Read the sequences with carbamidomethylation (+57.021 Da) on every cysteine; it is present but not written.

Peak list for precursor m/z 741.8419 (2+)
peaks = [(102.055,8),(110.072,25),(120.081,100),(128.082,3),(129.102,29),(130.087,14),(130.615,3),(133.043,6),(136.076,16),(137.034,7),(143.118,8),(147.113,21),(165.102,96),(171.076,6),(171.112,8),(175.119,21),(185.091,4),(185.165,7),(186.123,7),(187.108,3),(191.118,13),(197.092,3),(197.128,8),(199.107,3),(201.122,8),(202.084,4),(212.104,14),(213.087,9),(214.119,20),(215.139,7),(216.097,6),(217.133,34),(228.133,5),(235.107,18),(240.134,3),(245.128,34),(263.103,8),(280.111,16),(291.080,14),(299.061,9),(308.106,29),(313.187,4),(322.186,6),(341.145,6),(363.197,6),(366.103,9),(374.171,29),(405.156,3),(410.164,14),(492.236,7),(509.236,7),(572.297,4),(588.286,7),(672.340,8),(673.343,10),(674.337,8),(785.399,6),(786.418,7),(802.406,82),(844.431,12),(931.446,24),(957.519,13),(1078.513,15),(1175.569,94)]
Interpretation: FCPFEPNVESTR
Probability: 99%
Chemical formula: C65H95N17O21S
Monoisotopic mass: 1481.6609 Da
Intensity explained: 44%
Bond coverage: 7 of 11
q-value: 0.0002
Protein match: Large ribosomal subunit protein mL53 (MRPL53, H0ZN39)
Taxon: Taeniopygia guttata
What each peak is: y1 at 175.119; y3 at 363.197; y4 at 492.236; y7 at 802.406; y8 at 931.446; y9 at 1078.513; y10 at 1175.569; y10^2 at 588.286; b2 at 308.106; b3 at 405.156; a2 at 280.111; internal EPN at 341.145; internal PFE at 374.171; imm. E at 102.055; imm. F at 120.081; imm. C(cam) at 133.043

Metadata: Organism(s): Taeniopygia guttata. Conditions of this sample: run type: fraction series; extract: RIPA buffer protein extract, SDS-PAGE in-gel tryptic digest. Proteolysis: trypsin. Mass spectrometer: Q Exactive. Fragmentation method: HCD.